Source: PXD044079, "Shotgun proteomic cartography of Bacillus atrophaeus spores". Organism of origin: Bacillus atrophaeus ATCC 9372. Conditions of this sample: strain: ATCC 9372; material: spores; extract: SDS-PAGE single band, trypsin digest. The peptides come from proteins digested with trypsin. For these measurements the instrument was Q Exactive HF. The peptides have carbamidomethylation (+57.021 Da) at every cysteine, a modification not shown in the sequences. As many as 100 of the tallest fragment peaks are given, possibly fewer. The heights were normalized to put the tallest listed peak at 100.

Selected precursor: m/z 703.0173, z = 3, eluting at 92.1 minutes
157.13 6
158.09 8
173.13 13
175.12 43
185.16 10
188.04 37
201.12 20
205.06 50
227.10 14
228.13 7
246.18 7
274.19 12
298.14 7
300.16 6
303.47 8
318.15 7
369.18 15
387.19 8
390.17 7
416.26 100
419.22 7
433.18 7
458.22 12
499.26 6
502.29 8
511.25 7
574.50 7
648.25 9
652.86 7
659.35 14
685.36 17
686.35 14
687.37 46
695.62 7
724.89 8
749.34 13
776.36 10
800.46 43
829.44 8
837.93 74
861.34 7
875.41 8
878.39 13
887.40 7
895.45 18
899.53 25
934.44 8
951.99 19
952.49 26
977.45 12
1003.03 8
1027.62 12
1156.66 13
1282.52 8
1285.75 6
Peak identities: 175.12: y1+ | 274.19: y2+ | 502.29: y4+ | 687.37: y6+ | 800.46: y7+ | 899.53: y8+ | 1027.62: y9+ | 1156.66: y10+ | 724.89: y12++ | 837.93: y14++ | 895.45: y15++ | 951.99: y16++ | 205.06: b2+ | 318.15: b3+ | 433.18: b4+ | 158.09: y1-NH3+ | 829.44: y14-NH3++ | 369.18: b4-CH4SO+ | 227.10: int(PE) | 228.13: int(QV) | 390.17: int(PEY) | 648.25: int(PEYEE) | 952.49: y16++ isotope
Ranking:
#1 GM(ox)LDPEYEEKVIGQVEVR | 0.99
Monoisotopic mass: 2106.0303 Da; Precursor mass error: -0.1 ppm; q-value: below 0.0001; Protein: Translation initiation factor IF-2 (infB, A0ABM5LWF1); Location: 616-633